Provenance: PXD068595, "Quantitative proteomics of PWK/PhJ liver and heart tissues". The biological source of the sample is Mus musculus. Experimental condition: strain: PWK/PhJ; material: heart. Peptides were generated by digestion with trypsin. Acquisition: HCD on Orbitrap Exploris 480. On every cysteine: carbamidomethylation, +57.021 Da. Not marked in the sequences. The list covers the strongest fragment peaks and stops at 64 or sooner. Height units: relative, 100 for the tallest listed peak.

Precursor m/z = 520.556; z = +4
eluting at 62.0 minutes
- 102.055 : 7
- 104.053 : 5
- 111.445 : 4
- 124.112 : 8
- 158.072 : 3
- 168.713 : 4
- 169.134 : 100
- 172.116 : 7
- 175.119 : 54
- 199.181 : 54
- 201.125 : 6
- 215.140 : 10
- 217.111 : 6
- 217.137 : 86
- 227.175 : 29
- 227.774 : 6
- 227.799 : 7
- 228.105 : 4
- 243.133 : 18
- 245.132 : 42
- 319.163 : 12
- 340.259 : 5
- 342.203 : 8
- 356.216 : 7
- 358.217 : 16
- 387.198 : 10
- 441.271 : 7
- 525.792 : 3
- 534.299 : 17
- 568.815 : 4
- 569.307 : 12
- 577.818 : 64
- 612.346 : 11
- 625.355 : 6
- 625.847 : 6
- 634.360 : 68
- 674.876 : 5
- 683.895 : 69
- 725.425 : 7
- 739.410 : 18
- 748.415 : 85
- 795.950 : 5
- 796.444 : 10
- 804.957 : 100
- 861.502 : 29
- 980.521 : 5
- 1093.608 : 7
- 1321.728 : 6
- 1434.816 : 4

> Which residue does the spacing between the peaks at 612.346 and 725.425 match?
Observed difference: 113.079. Matching residue: leucine or isoleucine (L/I). Residue mass: 113.084.

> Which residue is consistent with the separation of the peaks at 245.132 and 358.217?
They sit 113.085 apart, and that matches leucine or isoleucine (L/I) (residue mass 113.084).

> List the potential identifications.
LMLLLEVISGERLPKPDR
Assignment confidence: very high
Other contenders: none close

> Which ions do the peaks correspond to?
804.957: y14++; 217.137: a2+; 748.415: y13++; 683.895: y12++; 634.360: y11++; 577.818: y10++; 175.119: y1+; 199.181: internal LL-CO; 245.132: b2+; 227.175: internal LL; 861.502: y15++; 243.133: internal LE; 739.410: y13-H2O++; 534.299: y9++; 358.217: b3+; 569.307: y10-NH3++; 612.346: y5+; 215.140: internal LE-CO; 387.198: y3+; 796.444: y14-NH3++; 342.203: internal LEV; 725.425: y6+; 102.055: Imm-E; 441.271: y7++; 356.216: internal LLE; 201.125: internal IS; 625.355: y11-H2O++; 625.847: y11-NH3++; 795.950: y14-H2O++; 104.053: Imm-M; 340.259: internal LLL; 568.815: y10-H2O++; 525.792: y9-NH3++

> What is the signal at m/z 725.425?
The peak at m/z 725.425 is y6+: the last 6 residues (LPKPDR), charge 1+.

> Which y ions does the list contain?
y1, y3, y5, y6, y7, y9, y10, y11, y12, y13, y14 and y15.